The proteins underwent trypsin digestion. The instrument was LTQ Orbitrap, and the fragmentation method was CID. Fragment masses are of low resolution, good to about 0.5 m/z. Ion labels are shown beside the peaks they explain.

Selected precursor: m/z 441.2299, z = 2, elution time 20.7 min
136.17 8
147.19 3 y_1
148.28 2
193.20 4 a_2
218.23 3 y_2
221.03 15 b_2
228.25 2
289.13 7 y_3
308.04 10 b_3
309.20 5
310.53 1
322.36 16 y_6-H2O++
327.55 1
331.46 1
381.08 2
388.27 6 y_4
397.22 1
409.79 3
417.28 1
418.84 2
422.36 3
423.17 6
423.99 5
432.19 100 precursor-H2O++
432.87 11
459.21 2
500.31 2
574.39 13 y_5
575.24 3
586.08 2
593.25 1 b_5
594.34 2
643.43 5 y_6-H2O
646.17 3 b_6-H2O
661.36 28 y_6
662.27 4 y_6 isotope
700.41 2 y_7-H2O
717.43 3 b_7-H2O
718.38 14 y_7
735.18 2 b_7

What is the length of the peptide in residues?
A total of 8 residues.

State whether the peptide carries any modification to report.
No, there is none to report.

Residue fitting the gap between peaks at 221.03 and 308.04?
The distance between the peaks is 87.01, which fits the residue mass of serine (S), 87.03.

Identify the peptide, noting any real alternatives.
YGSWVAAK
Assignment confidence: 99%
Could also be: none close